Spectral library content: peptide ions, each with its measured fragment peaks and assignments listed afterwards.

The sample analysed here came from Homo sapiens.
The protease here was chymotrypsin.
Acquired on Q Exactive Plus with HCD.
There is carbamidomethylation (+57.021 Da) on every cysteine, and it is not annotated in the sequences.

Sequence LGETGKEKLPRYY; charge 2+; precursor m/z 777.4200
110.07 6
129.10 38
136.08 8 imm(Y)
171.11 13 b2
178.05 5
186.12 13 internal GK
210.03 14
212.02 4
213.09 5 internal ET-18
231.10 6 internal ET
237.14 4
240.13 5
270.11 9 internal GET-18
287.17 11 internal TGK
288.12 8 internal GET
300.15 20 b3
345.15 5 y2
401.21 8 b4
458.23 7 b5
548.81 12 y8(2+)
568.31 6 b6-18
577.32 26 y9(2+)
586.32 14 b6
598.30 100 y4
605.35 11 b11(2+)
627.84 52 y10(2+)
639.36 5
657.40 8
670.85 6
672.88 8
683.36 13 y11-18(2+)
686.89 16 b12(2+)
691.33 6
692.37 16 y11(2+)
695.89 20
697.35 14 b7-18
711.38 45 y5
715.36 22 b7
720.88 38 y12(2+)
725.89 4
747.89 5
754.41 5
755.41 8
756.89 5
759.40 9
760.40 7
765.39 7
768.41 30 precursor-18(2+)
768.91 39 precursor-17(2+)
771.74 8
773.61 4
825.43 5
839.48 43 y6
843.46 13 b8
898.19 5
938.53 18 b9-18
956.54 29 b9
968.52 56 y7
1096.61 13 y8
1153.65 27 y9
1154.63 15
1254.68 13 y10
1473.15 5
1490.50 5
Chance of being right: 99%

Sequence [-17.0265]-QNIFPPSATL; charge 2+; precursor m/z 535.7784
100.11 6
120.08 85 imm(F)
129.10 7
132.10 36 y1
154.12 7
166.09 11
171.15 16
209.17 7
210.15 70
217.13 6
226.08 14 b2
227.17 11
228.16 26
233.15 17 y2
245.13 8
245.19 26
263.14 7
264.13 8 internal PPS-18
268.72 8
282.14 15 internal PPS
294.14 16
299.06 18
311.17 75 a3
325.25 20
331.75 9
332.25 20
335.17 21
336.23 8
337.21 22
339.17 67 b3
340.75 7
341.25 13
353.18 24 internal PPSA
355.22 10
357.18 8 internal PSAT
381.80 8
395.78 11
404.78 9
415.04 7
426.23 8
436.22 20
436.31 7
445.33 29
453.84 9
454.23 32 internal PPSAT
454.33 40
470.26 9 y5-18
472.24 7
486.23 10 b4
488.27 14 y5
508.86 20
517.87 37
526.87 17
553.45 9
563.39 6
567.31 30 y6-18
581.40 8
585.32 100 y6
680.51 13
697.52 20
698.52 38
789.57 7
807.58 17
808.57 9
Chance of being right: 99%

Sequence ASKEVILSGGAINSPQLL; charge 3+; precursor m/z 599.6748
101.07 29 imm(Q)
104.05 9
115.09 30
120.08 15
129.07 9 internal GA
129.10 38
132.10 67 y1
136.08 29
165.05 18
166.09 7
182.08 31
197.13 9
198.12 14 internal PQ-28
199.18 15
201.12 10 internal LS
202.08 22 internal NS
226.12 100 internal PQ
227.17 8 y2-18
228.14 10 internal IN
242.15 7 internal QL
245.19 59 y2
273.12 17 internal SGGA
295.17 8
299.17 7 internal AIN
300.69 10
313.15 15 internal SPQ
315.17 10 internal INS
339.20 27 internal PQL
358.21 7
368.19 7
386.20 20 internal AINS
398.20 8 b4-18
410.17 11
416.21 12 b4
426.24 7 internal SPQL
427.19 11 internal NSPQ
453.27 11 y4-17
470.30 53 y4
471.77 7 b10(2+)
499.28 9
500.24 12
515.28 42 b5
523.25 10
540.27 14
557.33 15 y5
587.28 11
605.34 18
610.36 10 b6-18
628.37 77 b6
638.34 14
653.36 11 y6-18
655.35 11 b14-18(2+)
664.36 12 b14(2+)
715.39 10
725.91 8
741.45 34 b7
792.44 12
828.49 9 b8
829.45 11
942.52 18 b10
955.50 11
1013.56 33 b11
1126.65 10 b12
1327.71 10 b14
Chance of being right: 99%

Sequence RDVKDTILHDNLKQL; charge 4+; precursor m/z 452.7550
101.07 11 imm(Q)
110.07 30 imm(H)
120.08 16
129.10 100
132.10 16 y1
136.08 4
147.08 4
166.09 8
181.13 4
187.14 5 internal TI-28
195.11 6
197.13 7 internal TI-18
200.14 12 internal NL-28
213.09 8
215.14 7 internal TI
228.13 5 internal NL
242.15 16 y2-18
243.13 17 y2-17
253.13 13
255.11 5 b2-17
260.16 8 y2
272.13 86 b2
298.66 6 b5-18(2+)
307.67 13 b5(2+)
312.16 5
343.21 12 a3
371.20 16 b3
400.73 8
401.18 4
405.73 5 b7-18(2+)
420.23 4
434.24 4 y7(2+)
435.33 19
436.56 6 b11(3+)
441.50 4
448.50 7 precursor-17(4+)
457.28 9
474.26 4 b12(3+)
478.29 12
490.78 4 y8(2+)
499.30 6 b4
512.96 5 y13(3+)
513.30 5 y13(3+) M+1
539.80 5 b9(2+)
556.33 6
559.97 5
565.31 5
580.80 4
581.31 5
589.81 5
612.87 6
614.33 6 b5
621.88 10
646.84 4 y11-17(2+)
654.34 16 b11(2+)
655.35 10 y11(2+)
677.37 6
678.39 8
696.89 6
697.38 5
710.88 13 b12(2+)
719.40 5 y12(2+)
922.46 6
1050.56 5
Chance of being right: 99%